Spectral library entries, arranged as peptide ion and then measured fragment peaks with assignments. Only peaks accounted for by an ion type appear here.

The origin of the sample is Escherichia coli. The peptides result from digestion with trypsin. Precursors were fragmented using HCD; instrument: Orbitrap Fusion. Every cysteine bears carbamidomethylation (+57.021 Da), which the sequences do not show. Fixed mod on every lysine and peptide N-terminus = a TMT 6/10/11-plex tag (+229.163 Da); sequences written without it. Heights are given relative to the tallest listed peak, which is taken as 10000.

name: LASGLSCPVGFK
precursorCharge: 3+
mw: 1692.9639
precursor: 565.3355
ions:
- [120.080, 2847, "imm(F)"]
- [133.043, 1400, "imm(C(cam))"]
- [343.260, 716, "b1"]
- [376.281, 6478, "y1"]
- [388.750, 995, "y5 2+"]
- [414.297, 726, "b2"]
- [501.329, 1127, "b3"]
- [523.350, 2064, "y2"]
- [558.350, 5882, "b4"]
- [580.371, 10000, "y3"]
- [643.439, 1114, "a5"]
- [671.434, 3694, "b5"]
- [679.440, 2029, "y4"]
- [740.455, 2693, "b6-H2O"]
- [758.466, 2799, "b6"]
- [776.492, 3999, "y5"]
- [890.500, 1390, "a7"]
- [900.485, 891, "b7-H2O"]
- [918.496, 1659, "b7"]
Certainty: confident